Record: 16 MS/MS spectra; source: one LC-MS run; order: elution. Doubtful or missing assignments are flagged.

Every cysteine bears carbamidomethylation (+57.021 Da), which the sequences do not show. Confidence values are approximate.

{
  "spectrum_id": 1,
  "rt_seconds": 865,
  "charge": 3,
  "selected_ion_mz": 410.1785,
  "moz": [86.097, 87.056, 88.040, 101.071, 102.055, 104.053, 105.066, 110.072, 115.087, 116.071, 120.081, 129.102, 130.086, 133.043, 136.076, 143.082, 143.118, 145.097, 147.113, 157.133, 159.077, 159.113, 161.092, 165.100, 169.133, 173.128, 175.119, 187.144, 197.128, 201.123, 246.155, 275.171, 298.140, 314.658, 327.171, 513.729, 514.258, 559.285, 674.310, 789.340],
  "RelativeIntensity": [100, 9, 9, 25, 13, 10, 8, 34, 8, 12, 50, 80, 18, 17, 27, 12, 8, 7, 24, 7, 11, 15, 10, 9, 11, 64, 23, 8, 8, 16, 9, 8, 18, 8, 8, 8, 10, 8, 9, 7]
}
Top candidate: unidentified

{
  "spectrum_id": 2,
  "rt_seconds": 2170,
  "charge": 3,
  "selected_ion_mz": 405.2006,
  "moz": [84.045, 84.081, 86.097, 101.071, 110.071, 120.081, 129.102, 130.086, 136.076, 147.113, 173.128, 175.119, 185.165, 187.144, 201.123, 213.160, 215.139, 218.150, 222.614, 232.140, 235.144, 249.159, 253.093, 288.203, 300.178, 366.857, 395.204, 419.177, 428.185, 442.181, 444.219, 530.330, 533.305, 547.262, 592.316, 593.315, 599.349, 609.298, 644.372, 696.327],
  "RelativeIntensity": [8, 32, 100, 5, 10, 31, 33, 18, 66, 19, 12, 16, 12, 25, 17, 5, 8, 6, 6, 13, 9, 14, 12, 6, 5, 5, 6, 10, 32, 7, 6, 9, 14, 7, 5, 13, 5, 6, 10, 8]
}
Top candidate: unidentified

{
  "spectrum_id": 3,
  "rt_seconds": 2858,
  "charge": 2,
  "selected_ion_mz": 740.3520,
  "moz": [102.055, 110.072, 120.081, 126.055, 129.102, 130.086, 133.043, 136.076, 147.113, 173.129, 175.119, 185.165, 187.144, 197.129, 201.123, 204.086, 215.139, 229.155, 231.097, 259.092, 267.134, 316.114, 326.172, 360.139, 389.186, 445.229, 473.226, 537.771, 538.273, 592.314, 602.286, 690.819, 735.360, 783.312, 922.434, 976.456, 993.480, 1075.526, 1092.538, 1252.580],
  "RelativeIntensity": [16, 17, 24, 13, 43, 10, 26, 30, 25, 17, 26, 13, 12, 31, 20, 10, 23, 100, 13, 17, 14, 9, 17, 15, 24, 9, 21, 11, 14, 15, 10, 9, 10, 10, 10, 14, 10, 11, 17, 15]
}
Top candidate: VPYTEITDEQER (about even, 60%)
Peak identities: y1 = 175.119, y11(2+) = 690.819, b2 = 197.129, imm(E) = 102.055, imm(Y) = 136.076

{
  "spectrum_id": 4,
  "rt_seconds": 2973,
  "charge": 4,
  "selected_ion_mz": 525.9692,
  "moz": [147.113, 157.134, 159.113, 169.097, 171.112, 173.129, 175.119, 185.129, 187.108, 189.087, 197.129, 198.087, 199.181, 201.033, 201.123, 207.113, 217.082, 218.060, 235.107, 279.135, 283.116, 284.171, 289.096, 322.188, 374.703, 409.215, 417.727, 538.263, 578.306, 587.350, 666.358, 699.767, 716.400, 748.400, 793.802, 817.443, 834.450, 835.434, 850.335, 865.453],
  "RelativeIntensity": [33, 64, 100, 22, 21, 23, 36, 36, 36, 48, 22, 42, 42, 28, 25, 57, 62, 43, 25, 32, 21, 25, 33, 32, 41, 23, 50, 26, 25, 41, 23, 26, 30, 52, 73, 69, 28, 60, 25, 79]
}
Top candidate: no reliable match

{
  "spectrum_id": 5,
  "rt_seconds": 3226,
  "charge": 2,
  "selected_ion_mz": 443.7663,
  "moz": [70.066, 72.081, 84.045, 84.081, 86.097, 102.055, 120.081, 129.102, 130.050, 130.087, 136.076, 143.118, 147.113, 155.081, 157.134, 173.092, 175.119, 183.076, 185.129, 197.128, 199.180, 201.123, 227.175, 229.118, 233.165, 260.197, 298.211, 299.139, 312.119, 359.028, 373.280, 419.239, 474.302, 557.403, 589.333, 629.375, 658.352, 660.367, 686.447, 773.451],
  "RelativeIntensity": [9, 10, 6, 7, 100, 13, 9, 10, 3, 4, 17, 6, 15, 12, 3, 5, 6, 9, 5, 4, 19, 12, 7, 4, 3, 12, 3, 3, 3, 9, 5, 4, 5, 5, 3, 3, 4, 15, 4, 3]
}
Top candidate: EAEIALLK (highly likely, 90%)
Peak identities: y1 = 147.113, y2 = 260.197, y3 = 373.280, y5 = 557.403, y6 = 686.447, y1-H2O = 129.102, y1-NH3 = 130.087, b2-H2O = 183.076, b3-H2O = 312.119, a1 = 102.055, a2 = 173.092, int IA-CO = 157.134, int IA = 185.129, int LL-CO = 199.180, int LL = 227.175, int IAL = 298.211, imm(E-H2O) = 84.045, imm(K-NH3) = 84.081, imm(L/I) = 86.097

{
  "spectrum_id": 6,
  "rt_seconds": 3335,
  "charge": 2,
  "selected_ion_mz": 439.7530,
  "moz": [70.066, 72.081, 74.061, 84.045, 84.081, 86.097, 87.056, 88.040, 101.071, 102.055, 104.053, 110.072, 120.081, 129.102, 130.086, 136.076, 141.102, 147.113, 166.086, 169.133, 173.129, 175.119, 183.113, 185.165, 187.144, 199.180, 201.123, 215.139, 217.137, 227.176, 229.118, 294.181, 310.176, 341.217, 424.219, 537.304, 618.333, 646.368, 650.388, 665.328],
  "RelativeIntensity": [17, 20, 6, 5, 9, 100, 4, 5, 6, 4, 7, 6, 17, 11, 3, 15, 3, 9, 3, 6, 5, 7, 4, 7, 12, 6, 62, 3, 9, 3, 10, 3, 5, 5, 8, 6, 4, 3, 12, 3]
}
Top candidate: DILINYK (more likely than not, 75%); or DILLNYK (less likely, 10%)
Peak identities (first sequence): y1 = 147.113, y2 = 310.176, y3 = 424.219, y4 = 537.304, y5 = 650.388, b2 = 229.118, y1-H2O = 129.102, y1-NH3 = 130.086, a1 = 88.040, a2 = 201.123, int IL-CO = 199.180, int IL = 227.176, int LIN = 341.217, imm(K-NH3) = 84.081, imm(L/I) = 86.097, imm(N) = 87.056, imm(Y) = 136.076

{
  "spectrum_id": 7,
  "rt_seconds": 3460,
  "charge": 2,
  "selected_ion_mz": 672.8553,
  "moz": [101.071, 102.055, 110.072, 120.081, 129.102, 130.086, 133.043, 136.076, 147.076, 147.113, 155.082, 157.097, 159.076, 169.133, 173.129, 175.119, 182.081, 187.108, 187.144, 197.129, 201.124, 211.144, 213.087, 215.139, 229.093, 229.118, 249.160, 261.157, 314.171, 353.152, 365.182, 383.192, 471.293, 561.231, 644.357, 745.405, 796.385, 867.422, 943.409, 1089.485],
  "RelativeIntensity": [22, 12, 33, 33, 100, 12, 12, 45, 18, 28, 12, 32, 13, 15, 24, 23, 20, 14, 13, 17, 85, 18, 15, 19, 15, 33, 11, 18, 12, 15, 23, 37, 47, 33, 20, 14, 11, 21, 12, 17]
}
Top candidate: unknown

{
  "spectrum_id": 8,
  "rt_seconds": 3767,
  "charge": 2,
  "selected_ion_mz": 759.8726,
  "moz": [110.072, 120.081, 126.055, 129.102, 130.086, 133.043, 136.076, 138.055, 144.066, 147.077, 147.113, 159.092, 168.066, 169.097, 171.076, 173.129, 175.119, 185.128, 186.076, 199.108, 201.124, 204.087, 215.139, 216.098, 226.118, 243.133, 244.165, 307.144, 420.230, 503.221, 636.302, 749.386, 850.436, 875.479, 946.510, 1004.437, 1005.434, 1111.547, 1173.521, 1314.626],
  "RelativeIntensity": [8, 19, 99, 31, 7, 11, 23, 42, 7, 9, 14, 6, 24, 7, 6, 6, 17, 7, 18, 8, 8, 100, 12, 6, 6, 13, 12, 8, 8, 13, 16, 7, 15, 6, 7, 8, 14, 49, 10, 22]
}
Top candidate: NGQCLALSALSCPK (more likely than not, 65%)
Peak identities: y1 = 147.113, y2 = 244.165, y8 = 875.479, y9 = 946.510, y1-H2O = 129.102, y1-NH3 = 130.086, imm(C(cam)) = 133.043

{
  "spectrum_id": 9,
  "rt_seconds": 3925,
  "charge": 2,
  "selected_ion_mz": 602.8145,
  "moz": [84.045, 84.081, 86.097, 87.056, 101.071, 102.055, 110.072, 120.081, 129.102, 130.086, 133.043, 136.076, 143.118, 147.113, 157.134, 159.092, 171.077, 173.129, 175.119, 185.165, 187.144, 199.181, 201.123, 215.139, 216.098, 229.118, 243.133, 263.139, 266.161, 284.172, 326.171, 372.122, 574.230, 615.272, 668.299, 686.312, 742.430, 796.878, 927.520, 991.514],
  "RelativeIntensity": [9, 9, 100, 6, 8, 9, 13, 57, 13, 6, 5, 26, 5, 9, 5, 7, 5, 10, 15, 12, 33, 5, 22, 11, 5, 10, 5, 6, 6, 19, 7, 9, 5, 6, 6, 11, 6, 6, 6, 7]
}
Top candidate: no peptide assigned

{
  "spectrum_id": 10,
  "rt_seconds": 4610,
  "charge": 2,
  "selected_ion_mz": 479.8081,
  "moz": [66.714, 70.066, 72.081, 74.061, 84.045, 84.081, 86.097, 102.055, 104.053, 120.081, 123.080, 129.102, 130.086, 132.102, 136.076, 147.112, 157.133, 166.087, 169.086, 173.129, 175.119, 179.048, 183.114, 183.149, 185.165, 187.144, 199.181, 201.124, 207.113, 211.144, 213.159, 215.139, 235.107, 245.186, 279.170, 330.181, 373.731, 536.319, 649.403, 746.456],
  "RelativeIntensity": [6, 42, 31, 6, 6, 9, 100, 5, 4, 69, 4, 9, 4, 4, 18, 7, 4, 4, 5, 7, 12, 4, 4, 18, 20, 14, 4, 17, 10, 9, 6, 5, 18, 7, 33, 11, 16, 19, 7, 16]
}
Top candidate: VLPLFITR (more likely than not, 65%)
Peak identities: y1 = 175.119, y4 = 536.319, y5 = 649.403, y6 = 746.456, y6(2+) = 373.731, b2 = 213.159, a2 = 185.165, int LP-CO = 183.149, int IT-CO = 187.144, int LP = 211.144, int IT = 215.139, imm(P) = 70.066, imm(V) = 72.081, imm(T) = 74.061, imm(L/I) = 86.097, imm(F) = 120.081

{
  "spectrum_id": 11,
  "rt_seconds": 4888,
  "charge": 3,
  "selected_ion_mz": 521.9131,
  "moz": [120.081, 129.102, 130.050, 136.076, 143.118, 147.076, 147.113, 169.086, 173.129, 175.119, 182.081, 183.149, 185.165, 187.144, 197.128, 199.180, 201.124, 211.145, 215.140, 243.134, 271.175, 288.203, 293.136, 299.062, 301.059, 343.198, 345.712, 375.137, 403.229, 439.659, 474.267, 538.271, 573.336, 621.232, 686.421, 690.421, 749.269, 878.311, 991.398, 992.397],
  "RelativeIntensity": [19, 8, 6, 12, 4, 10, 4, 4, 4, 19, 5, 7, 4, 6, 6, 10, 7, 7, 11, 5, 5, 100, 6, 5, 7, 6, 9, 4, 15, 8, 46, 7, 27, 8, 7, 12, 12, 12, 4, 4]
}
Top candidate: no peptide assigned

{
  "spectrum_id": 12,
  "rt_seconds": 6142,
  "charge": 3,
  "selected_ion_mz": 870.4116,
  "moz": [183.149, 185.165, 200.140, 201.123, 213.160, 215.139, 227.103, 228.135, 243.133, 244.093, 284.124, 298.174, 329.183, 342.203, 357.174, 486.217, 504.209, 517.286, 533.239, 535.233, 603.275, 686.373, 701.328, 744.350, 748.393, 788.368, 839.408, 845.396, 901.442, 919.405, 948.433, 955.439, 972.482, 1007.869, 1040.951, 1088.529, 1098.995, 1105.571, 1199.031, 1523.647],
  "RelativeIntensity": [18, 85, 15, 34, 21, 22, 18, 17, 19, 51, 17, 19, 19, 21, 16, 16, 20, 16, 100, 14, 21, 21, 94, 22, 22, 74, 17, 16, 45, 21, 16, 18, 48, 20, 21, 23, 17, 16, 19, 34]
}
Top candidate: unassigned

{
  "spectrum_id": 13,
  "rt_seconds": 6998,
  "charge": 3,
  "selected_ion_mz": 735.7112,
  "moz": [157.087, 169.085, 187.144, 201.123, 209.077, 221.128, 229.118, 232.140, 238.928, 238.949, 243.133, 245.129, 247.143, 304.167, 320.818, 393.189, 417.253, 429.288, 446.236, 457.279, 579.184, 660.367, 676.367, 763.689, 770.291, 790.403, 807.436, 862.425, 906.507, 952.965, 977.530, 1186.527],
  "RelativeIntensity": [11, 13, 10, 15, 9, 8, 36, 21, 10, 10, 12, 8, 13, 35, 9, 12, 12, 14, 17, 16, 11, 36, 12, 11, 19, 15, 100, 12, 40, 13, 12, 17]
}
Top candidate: VFGLPEQGDENLVFTLVDGR (highly likely, 90%)
Peak identities: y2 = 232.140, y4 = 446.236, y6 = 660.367, y7 = 807.436, y8 = 906.507, b2 = 247.143, b3 = 304.167, b4 = 417.253, b11 = 1186.527, y7-NH3 = 790.403

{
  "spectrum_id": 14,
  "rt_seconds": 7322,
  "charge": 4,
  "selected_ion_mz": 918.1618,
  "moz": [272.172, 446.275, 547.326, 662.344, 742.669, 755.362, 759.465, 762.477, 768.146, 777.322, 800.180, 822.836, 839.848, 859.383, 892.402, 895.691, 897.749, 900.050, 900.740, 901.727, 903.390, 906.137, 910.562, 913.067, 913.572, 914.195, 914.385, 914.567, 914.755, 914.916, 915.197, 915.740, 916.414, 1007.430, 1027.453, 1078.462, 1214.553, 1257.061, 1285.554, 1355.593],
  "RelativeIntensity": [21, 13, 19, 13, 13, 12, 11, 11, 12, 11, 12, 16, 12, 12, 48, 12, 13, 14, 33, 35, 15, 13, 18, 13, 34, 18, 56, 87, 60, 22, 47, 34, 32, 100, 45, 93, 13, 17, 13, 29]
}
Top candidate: no confident match

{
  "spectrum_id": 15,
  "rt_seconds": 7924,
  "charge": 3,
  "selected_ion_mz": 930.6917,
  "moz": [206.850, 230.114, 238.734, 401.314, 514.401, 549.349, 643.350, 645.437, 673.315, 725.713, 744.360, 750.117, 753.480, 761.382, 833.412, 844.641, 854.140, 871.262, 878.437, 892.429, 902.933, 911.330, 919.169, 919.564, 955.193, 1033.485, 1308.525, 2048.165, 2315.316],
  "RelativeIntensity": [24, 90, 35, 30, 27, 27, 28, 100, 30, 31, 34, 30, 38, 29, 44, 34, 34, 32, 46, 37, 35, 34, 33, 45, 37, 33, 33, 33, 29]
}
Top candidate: no peptide assigned

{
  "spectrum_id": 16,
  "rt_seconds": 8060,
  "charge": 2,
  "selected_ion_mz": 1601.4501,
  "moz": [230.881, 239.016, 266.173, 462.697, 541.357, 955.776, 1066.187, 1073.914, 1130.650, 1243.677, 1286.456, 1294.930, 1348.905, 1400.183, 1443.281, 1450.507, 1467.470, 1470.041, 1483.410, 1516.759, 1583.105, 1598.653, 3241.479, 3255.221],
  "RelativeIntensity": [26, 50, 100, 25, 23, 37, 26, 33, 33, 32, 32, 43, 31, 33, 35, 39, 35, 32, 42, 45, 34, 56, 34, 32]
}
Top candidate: unassigned

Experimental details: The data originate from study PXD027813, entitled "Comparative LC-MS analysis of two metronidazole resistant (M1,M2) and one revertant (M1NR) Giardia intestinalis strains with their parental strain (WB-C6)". The sample analysed here came from Giardia lamblia ATCC 50803. Trophozoites grown to 80% confluence in TYI-S-33, PBS-washed pellets lysed in octyl glucopyranoside/6 M urea, reduced, alkylated, on-filter trypsin digest; label-free 150 min C18 reversed-phase gradient on Q Exactive Plus Orbitrap. Sample details: material: trophozoite cells; medium: TYI-S-33; strain: WB-C6; genotype: parental, metronidazole sensitive. The proteins underwent trypsin digestion. These are HCD spectra acquired on Q Exactive Plus.